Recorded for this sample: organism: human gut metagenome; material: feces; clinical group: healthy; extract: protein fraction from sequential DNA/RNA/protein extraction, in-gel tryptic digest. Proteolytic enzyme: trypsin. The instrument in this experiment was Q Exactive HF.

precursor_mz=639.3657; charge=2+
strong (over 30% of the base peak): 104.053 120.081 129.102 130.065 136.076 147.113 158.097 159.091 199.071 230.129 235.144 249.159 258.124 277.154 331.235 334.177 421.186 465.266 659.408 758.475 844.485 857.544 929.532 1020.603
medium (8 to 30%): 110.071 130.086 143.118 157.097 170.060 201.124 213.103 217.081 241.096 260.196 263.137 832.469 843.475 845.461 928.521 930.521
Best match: WAYVVGSAIALK (99%)
PTMs: none; Calculated monoisotopic mass: 1276.7180 Da; Share of listed intensity explained: 54%; Precursor neutral mass: 1276.717 Da
Fragment ions: 147.113 y1 | 260.196 y2 | 331.235 y3 | 659.408 y7 | 758.475 y8 | 857.544 y9 | 1020.603 y10 | 258.124 b2 | 421.186 b3 | 129.102 y1-H2O | 130.086 y1-NH3 | 230.129 a2 | 157.097 internal-VG | 235.144 internal-YV-CO | 263.137 internal-YV | 334.177 internal-AYV | 136.076 imm(Y) | 159.091 imm(W)